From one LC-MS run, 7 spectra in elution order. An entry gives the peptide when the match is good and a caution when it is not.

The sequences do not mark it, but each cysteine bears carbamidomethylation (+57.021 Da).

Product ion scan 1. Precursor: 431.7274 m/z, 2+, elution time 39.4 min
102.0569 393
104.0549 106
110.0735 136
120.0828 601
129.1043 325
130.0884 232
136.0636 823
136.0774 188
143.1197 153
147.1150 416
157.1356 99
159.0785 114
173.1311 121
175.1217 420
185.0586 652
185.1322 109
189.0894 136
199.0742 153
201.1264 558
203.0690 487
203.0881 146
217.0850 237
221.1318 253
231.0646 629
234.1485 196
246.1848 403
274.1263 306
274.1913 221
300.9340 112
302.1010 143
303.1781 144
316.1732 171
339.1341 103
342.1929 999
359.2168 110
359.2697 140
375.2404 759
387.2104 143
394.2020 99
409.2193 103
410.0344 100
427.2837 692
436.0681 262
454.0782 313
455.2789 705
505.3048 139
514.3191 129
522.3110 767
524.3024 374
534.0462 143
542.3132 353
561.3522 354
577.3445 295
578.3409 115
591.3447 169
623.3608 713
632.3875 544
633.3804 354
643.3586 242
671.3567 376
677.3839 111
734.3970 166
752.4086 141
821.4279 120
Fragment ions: 231.06 b2, 632.39 y6, 203.07 a2, 147.12 y1, 246.18 y2, 561.35 y5, 129.10 y1-H2O, 130.09 y1-NH3, 302.10 b3, 359.27 y3, 104.05 imm. M
Leading candidate: DDAMAIVK [98%]
Calculated monoisotopic mass: 861.4266 Da
Error: +15.8 ppm
Cleavages seen: 5 of 7

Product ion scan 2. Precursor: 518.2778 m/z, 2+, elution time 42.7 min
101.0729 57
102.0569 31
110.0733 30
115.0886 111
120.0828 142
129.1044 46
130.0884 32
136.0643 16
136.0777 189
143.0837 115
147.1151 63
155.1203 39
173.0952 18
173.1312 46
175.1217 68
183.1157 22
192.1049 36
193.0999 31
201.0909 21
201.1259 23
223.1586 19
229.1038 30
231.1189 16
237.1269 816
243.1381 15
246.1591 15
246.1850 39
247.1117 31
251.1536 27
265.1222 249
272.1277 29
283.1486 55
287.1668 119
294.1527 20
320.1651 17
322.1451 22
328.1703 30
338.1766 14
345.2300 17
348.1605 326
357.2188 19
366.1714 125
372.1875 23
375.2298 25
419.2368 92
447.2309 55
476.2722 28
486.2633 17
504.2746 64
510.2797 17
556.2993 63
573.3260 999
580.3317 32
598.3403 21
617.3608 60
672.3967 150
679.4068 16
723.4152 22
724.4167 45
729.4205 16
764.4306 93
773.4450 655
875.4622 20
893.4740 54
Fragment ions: 120.08 imm. F, 143.08 b2, 115.09 a2, 764.43 y6, 504.27 y4, 147.12 y1, 617.36 y5, 893.47 y7, 129.10 y1-H2O, 246.19 y2, 130.09 y1-NH3, 102.06 imm. E, 272.13 b3, 375.23 y3, 875.46 y7-H2O, 357.22 y3-H2O, 486.26 y4-H2O
Leading candidate: AAQ(+0.98)FIEEVK [99%]
Calculated monoisotopic mass: 1034.5284 Da
Error: +12.2 ppm
Cleavages seen: 7 of 8
Organism: Brochothrix thermosphacta

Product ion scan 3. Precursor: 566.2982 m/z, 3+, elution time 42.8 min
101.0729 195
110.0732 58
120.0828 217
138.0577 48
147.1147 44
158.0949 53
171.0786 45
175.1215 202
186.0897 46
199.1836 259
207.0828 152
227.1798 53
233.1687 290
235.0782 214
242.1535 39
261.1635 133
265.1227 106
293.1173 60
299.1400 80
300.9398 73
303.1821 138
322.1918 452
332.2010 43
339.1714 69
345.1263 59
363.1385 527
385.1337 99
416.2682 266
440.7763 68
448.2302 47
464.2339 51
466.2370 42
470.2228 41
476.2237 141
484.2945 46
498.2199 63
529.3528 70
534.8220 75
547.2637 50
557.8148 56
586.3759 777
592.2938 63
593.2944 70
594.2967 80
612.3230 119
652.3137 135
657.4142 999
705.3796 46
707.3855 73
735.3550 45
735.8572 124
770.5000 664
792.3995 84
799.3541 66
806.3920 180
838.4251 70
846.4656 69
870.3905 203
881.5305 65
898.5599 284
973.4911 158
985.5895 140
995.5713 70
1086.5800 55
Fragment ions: 199.18 a2, 973.49 y10, 735.86 y14++, 612.32 y12++, 792.40 y15++, 593.29 b5-H2O, 110.07 imm. H, 1086.58 y11, 227.18 b2, 547.26 b11++, 147.11 y1
Leading candidate: IISCHIGN(-17.03)GASICAIK [30%]; something else [70%]

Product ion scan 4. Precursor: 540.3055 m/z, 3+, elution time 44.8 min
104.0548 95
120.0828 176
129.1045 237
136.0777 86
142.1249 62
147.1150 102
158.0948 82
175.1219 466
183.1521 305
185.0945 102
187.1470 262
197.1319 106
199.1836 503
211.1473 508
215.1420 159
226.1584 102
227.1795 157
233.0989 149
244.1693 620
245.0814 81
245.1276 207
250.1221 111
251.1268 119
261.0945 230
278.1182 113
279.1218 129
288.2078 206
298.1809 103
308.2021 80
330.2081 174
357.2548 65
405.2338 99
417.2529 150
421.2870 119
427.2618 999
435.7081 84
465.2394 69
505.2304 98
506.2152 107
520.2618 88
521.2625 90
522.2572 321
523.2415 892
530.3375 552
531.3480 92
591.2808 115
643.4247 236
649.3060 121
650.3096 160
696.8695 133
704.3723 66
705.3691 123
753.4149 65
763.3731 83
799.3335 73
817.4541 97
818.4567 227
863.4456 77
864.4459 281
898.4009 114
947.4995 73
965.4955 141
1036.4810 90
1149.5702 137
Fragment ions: 244.17 y2, 199.18 a2, 129.10 y1-H2O, 227.18 b2, 1149.57 b11, 696.87 y13++, 147.12 y1, 226.16 y2-H2O, 753.41 y14++, 357.25 y3
Leading candidate: ILDEENAAHVGIIPK [85%]; something else [15%]
Calculated monoisotopic mass: 1617.8726 Da
Error: +13.6 ppm
Cleavages seen: 6 of 14
Organism: Brochothrix thermosphacta
Peptide ends: one end was not made by the enzyme

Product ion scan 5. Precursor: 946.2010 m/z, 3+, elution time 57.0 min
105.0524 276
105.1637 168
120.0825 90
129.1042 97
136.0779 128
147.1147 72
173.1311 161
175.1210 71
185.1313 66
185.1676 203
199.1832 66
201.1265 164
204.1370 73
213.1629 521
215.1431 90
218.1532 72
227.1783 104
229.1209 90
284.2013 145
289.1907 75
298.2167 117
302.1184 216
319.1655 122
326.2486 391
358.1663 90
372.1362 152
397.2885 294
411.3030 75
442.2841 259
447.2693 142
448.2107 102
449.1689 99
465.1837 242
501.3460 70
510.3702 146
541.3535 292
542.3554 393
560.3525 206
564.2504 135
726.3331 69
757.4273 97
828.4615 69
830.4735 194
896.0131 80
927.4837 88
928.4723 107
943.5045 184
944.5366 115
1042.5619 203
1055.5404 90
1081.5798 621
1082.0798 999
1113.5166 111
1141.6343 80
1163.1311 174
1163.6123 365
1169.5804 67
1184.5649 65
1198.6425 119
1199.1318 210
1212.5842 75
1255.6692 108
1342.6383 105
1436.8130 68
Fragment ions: 1082.08 y20++ 13C, 1081.58 y20++, 213.16 b2, 326.25 b3, 397.29 int. AIVL, 185.17 a2, 201.13 y2-NH3, 372.14 int. PCN, 510.37 b5, 284.20 int. AIV, 136.08 imm. Y, 298.22 int. ILA, 129.10 y1-H2O, 896.01 y17++, 411.30 int. LILA, 289.19 y3, 218.15 y2, 147.11 y1, 501.35 y5, 1436.81 y13
Leading candidate: VLILAYPCNPTGVTYTKEEAIVLAAK with an M+2 precursor [55%]; VLILAYPCN(+0.98)PTGVTYTKEEAIVLAAK with an M+1 precursor [35%]
The 1 Da shift has two readings: isotope or deamidation.

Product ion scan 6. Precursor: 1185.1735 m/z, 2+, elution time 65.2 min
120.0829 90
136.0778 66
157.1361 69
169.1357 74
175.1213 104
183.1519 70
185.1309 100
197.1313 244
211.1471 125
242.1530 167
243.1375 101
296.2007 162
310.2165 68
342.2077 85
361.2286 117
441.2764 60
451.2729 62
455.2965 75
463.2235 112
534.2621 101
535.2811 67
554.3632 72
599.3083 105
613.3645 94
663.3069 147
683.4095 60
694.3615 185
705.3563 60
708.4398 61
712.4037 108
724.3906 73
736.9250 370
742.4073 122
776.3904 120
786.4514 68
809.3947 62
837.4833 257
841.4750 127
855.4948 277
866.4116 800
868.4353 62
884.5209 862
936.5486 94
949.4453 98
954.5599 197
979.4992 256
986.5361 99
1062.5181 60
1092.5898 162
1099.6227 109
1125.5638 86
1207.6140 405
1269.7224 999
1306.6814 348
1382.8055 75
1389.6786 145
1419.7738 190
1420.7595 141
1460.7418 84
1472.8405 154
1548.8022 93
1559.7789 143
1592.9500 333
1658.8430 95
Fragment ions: 1269.72 y12, 1592.95 y15, 776.39 b7, 1099.62 b10, 243.14 b2, 986.54 b9, 1382.81 y13, 535.28 y5, 136.08 imm. Y, 705.36 b6
Leading candidate: LEIGYEAPLLPPINLSITTGEK with an M+1 precursor [85%]; something else [15%]
Calculated monoisotopic mass: 2367.2937 Da
Cleavages seen: 6 of 21

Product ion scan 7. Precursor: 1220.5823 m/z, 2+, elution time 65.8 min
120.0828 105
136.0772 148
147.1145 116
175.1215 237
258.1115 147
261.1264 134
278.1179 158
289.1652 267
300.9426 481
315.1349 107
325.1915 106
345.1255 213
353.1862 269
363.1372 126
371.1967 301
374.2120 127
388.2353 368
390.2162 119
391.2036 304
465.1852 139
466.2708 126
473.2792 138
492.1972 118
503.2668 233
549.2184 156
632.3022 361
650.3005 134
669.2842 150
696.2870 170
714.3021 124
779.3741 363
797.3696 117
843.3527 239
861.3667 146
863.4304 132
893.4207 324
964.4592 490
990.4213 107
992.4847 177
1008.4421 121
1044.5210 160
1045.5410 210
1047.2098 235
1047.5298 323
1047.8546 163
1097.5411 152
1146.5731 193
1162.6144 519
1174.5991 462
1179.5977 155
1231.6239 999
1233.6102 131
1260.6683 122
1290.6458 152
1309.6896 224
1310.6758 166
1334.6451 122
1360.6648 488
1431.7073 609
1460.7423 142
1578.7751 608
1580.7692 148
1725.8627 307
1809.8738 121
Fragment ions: 1231.62 y11, 1431.71 y13, 1578.78 y14, 964.46 y8, 1360.66 y12, 1174.60 y10, 388.24 y3, 779.37 y6, 632.30 y5, 893.42 y7, 1725.86 y15, 289.17 y2, 843.35 b8-H2O, 175.12 y1, 503.27 y4, 345.13 b4-H2O, 696.29 b7-H2O, 549.22 b6-H2O, 258.11 int. AEG, 861.37 b8, 650.30 b7-CH4SO, 863.43 y15++, 363.14 b4, 714.30 b7, 1008.44 b9, 492.20 b5-H2O, 797.37 b8-CH4SO, 990.42 b9-H2O, 120.08 imm. F
Leading candidate: AGSM(+15.99)FGFFFAEGPIANFEDVNR with an M+1 precursor [99%]
Calculated monoisotopic mass: 2438.1001 Da
Cleavages seen: 15 of 21
Organism: Brochothrix thermosphacta

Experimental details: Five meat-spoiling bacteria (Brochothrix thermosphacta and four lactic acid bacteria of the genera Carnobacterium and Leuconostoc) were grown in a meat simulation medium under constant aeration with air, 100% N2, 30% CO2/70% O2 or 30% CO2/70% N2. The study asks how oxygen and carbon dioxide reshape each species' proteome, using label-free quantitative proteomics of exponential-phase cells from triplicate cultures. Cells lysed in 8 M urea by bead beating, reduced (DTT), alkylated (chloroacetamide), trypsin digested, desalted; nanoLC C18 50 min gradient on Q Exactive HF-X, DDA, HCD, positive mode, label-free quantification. Sample details: material: bacterial cells; medium: meat simulation medium; time: exponential growth phase. The protein sample was treated with trypsin for digestion. MS2 spectra: HCD, acquired on Q Exactive HF-X.